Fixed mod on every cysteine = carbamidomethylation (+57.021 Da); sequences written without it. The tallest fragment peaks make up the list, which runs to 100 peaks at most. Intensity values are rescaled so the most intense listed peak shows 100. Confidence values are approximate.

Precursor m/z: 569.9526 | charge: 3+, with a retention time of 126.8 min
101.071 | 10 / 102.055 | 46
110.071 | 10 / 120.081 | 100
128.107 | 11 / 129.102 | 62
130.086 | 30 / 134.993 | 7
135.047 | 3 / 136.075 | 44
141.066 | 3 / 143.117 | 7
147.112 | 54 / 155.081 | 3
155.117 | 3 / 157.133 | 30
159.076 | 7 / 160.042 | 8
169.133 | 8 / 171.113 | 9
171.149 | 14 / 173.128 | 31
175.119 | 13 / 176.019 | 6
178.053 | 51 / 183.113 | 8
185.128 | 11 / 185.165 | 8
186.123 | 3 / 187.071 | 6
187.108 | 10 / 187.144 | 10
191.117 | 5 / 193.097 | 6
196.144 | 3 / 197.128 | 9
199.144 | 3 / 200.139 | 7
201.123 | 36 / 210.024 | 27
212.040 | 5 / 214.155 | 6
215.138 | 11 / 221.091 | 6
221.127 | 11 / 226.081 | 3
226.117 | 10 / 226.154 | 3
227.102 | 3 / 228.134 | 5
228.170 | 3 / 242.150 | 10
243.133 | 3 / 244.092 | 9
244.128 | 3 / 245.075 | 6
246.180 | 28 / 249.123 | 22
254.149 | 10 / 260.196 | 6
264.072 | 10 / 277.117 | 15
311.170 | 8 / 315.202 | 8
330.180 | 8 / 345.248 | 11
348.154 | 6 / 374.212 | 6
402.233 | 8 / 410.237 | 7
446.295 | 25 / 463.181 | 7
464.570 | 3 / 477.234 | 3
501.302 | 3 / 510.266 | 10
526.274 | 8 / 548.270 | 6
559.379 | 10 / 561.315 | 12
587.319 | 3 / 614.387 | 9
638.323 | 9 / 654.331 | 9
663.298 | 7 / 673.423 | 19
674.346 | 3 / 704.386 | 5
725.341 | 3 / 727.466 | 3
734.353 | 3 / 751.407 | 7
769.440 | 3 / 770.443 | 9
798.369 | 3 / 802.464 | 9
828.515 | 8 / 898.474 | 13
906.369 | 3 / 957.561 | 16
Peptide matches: {"VTFEADENENITVVK": 0.99}
Modified residues: none
Formula: C74H118N18O28
Monoisotopic mass: 1706.8363 Da
Mass error: -0.2 ppm
Precursor neutral mass: 1706.836 Da
Identified fragments: 102.055 -> Imm-E, 120.081 -> Imm-F, 129.102 -> y1-H2O, 130.086 -> y1-NH3, 147.112 -> y1, 173.128 -> y3++, 183.113 -> b2-H2O, 201.123 -> b2, 215.138 -> y4-NH3++, 228.170 -> y2-H2O, 246.180 -> y2, 330.180 -> b3-H2O, 345.248 -> y3, 348.154 -> internal FEA, 446.295 -> y4, 463.181 -> internal FEAD, 477.234 -> b4, 548.270 -> b5, 559.379 -> y5, 663.298 -> b6, 673.423 -> y6, 802.464 -> y7

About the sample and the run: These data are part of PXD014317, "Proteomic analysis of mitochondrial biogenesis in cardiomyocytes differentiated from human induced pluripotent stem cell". The study covers Homo sapiens and Mus musculus. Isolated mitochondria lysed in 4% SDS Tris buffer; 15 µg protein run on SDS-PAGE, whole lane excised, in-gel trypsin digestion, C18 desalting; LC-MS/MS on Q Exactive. Sample conditions: material: heart; time: adult (90 days); extract: mitochondria-enriched protein extract. The sample was digested using trypsin. MS instrument: Q Exactive.